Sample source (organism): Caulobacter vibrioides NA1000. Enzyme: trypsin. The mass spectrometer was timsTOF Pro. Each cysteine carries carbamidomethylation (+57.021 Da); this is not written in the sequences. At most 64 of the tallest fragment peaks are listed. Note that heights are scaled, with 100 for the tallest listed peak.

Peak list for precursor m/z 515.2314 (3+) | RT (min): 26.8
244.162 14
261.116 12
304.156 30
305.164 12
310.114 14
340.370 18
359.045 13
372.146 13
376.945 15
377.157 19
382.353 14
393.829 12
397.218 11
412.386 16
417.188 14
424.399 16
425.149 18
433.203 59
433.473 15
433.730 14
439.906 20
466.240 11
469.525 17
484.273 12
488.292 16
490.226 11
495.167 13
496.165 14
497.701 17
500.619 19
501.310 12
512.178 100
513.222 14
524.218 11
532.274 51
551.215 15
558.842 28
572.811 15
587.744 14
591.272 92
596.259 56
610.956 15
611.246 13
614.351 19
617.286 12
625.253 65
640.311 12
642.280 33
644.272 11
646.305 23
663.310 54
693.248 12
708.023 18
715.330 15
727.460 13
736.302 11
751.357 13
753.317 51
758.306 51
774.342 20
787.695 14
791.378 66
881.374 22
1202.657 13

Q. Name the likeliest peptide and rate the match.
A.
1. DHSDGLQQMVEER (firm)

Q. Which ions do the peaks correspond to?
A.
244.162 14 none
261.116 12 none
304.156 30 y2
305.164 12 none
310.114 14 none
340.370 18 none
359.045 13 none
372.146 13 none
376.945 15 none
377.157 19 b7^2
382.353 14 none
393.829 12 none
397.218 11 none
412.386 16 none
417.188 14 none
424.399 16 none
425.149 18 none
433.203 59 y3
433.473 15 none
433.730 14 none
439.906 20 none
466.240 11 none
469.525 17 none
484.273 12 none
488.292 16 none
490.226 11 none
495.167 13 none
496.165 14 none
497.701 17 b9-18^2
500.619 19 none
501.310 12 none
512.178 100 b5
513.222 14 none
524.218 11 none
532.274 51 y4
551.215 15 none
558.842 28 none
572.811 15 none
587.744 14 none
591.272 92 none
596.259 56 none
610.956 15 none
611.246 13 none
614.351 19 none
617.286 12 none
625.253 65 b6
640.311 12 none
642.280 33 none
644.272 11 none
646.305 23 y11^2
663.310 54 y5
693.248 12 none
708.023 18 none
715.330 15 none
727.460 13 none
736.302 11 b7-17
751.357 13 none
753.317 51 b7
758.306 51 none
774.342 20 y6-17
787.695 14 none
791.378 66 y6
881.374 22 b8
1202.657 13 none

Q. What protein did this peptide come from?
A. Photosensory histidine protein kinase LovK (lovK, A0A0H3C379), residues 148 to 160.

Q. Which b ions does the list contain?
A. b5, b6, b7 and b8.